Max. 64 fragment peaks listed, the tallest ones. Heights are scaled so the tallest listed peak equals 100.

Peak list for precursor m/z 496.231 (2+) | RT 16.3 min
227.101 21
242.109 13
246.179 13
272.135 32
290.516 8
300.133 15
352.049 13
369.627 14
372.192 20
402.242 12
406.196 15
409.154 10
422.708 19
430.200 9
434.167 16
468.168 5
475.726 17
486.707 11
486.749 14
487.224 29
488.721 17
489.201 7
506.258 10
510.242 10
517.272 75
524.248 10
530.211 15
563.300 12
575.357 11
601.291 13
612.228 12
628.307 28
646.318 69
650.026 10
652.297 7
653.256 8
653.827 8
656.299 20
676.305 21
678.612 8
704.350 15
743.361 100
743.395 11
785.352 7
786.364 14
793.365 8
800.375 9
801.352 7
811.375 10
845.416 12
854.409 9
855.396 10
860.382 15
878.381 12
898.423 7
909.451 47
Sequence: M[Oxidation]TPEDLNR, 0.99
Chemical formula: C39H66N12O16S
Bonds covered: 5 of 7
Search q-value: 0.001
Source protein: Efflux pump membrane transporter (acrB2, A0A0H3C4R5)
Organism: Caulobacter vibrioides
Measured neutral mass: 990.447 Da
Residues whose order the peaks leave open: L6-R8
Identified fragments:
402.242	y3+
517.272	y4+
646.318	y5+
743.361	y6+
372.192	y6++
422.708	y7++
272.135	y2-NH3+
628.307	y5-H2O+
487.224	precursor-H2O++

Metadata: Material from Caulobacter vibrioides NA1000 was analysed. Experimental condition: strain: NA1000; material: whole cells. Digestion protease: trypsin. Source instrument: timsTOF Pro.